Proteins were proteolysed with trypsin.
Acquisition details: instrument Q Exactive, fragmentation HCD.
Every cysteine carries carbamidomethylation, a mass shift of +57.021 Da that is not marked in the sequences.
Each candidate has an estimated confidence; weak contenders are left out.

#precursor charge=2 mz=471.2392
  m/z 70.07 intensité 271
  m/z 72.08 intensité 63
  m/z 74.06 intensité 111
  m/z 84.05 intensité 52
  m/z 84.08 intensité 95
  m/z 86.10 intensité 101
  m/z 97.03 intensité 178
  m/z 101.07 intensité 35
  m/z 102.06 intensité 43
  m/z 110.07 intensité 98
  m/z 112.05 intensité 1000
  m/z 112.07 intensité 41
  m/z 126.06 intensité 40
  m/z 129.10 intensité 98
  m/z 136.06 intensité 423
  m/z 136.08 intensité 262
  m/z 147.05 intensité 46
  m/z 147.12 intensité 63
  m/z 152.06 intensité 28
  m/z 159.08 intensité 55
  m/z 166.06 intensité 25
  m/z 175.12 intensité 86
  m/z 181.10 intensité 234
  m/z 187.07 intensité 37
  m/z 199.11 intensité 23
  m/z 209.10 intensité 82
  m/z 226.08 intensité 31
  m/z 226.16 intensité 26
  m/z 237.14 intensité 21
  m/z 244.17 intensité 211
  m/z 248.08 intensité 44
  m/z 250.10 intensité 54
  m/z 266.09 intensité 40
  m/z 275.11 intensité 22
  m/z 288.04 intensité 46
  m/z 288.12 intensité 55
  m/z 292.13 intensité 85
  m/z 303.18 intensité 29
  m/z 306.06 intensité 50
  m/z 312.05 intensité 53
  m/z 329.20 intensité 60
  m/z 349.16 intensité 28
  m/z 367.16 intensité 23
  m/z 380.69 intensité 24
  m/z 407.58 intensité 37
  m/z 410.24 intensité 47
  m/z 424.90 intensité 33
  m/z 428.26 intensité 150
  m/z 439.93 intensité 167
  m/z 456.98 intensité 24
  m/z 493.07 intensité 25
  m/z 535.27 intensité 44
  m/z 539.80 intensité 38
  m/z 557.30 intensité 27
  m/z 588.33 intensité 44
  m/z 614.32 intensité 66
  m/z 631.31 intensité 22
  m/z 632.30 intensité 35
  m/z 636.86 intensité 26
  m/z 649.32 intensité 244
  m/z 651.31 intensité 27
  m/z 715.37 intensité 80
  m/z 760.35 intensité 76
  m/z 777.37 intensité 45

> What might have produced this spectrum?
EPTGEPSPK
Chance of being right: 99%

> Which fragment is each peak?
immonium P 70.07
immonium T 74.06
immonium E-H2O 84.05
immonium K-NH3 84.08
a1 102.06
y1-H2O 129.10
y1 147.12
a2 199.11
b2-H2O 209.10
y2-H2O 226.16
y2 244.17
b4-H2O 367.16
y4-H2O 410.24
y4 428.26
y5 557.30
y6 614.32
y7 715.37

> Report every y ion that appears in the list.
y1, y2, y4, y5, y6 and y7.